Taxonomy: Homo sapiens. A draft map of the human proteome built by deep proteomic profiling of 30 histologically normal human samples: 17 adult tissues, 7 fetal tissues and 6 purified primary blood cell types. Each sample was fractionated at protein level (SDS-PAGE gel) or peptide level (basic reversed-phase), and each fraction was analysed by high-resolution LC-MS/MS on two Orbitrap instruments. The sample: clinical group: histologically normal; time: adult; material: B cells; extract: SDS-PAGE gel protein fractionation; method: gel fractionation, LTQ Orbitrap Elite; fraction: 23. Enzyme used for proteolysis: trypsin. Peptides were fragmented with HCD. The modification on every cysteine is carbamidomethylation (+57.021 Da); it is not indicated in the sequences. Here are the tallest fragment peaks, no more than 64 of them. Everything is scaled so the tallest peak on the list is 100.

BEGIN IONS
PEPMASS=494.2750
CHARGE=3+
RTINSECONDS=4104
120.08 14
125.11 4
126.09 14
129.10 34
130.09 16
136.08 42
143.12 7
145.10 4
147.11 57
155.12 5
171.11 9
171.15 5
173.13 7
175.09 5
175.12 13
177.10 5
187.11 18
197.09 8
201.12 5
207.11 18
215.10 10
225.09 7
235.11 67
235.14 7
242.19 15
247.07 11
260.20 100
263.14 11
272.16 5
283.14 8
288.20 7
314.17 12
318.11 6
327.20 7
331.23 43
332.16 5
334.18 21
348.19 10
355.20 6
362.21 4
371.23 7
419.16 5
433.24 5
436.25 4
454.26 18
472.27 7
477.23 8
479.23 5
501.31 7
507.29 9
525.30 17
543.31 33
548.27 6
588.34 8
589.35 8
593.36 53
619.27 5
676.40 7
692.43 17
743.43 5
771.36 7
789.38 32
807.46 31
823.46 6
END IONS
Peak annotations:
- 147.11: y1 +K
- 260.20: y2 +L
- 331.23: y3 +A
- 593.36: y5 +VY
- 692.43: y6 +V
- 807.46: y7 +D
- 171.11: b1 +(+42.01)-K
- 272.16: b2 +T
- 371.23: b3 +V
- 472.27: b4 +T
- 543.31: b5 +A
- 789.38: b7 +MD
- 129.10: y1-H2O
- 130.09: y1-NH3
- 242.19: y2-H2O
- 454.26: b4-H2O
- 525.30: b5-H2O
- 143.12: a1
- 173.13: internal TV-CO
- 187.11: internal DV-CO
- 201.12: internal TV
- 207.11: internal YA-CO
- 215.10: internal DV
- 235.11: internal YA
- 235.14: internal VY-CO
- 247.07: internal MD
- 263.14: internal VY
- 314.17: internal DVV
- 318.11: internal AMD
- 334.18: internal VYA
- 348.19: internal YAL
- 362.21: internal VVY
- 419.16: internal TAMD
- 433.24: internal VVYA
- 477.23: internal DVVY
- 136.08: Y immonium
Candidate peptides:
  (+42.01)-KTVTAMDVVYALK (near certain)
Mods: acetylation on the N-terminus | Formula: C67H113N15O20S | Calculated monoisotopic mass: 1479.8007 Da | Explained intensity: 80% | Bonds covered: 11 of 12 | Protein match: Histone H4 (H4C1, P62805) | Residues: 80-92 | Organism: Homo sapiens | Residues whose order the peaks leave open: V9-Y10